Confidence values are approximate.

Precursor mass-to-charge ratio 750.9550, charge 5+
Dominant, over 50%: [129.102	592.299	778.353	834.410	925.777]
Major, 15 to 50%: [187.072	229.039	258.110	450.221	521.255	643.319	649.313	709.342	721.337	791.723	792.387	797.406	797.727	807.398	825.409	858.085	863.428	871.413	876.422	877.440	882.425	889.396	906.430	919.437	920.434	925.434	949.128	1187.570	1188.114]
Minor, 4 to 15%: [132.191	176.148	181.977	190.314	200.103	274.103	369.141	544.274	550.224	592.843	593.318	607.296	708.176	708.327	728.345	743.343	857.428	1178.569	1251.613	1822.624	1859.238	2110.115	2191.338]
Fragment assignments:
y4: 450.221
y5 +A: 521.255
y6 +A: 592.299
y7 +E: 721.337
y8 +G: 778.353
y9 +Q: 906.430
b15(2+): 807.398
b22(3+): 791.723
b23(3+) +Q: 834.410
b24(3+) +S: 863.428
b25(3+) +G: 882.425
b26(3+) +E: 925.434
b27(3+) +A: 949.128
y9-NH3: 889.396
b22-NH3(2+): 1178.569
int(GEA): 258.110
int(SGE): 274.103
Best match: KLAGLDINKTEGEEDAQRSSTEQSGEAQGEAAKSES - 0.90
Elemental formula: C150H248N46O66 | Precursor mass error: -2.1 ppm | Matched intensity: 41% | Source protein: cAMP-dependent protein kinase inhibitor alpha (PKIA, P61925) | Protein positions: 41-76 | Species: Homo sapiens | Measured neutral mass: 3749.739 Da | Order taken from the database: K1-D15, A16-E22, K33-S36

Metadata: The sample was sourced from Homo sapiens. Sample conditions: material: frontal cortex; clinical group: Alzheimer's disease. The protease used was Lys-N. Instrument and fragmentation method: Orbitrap Eclipse, HCD.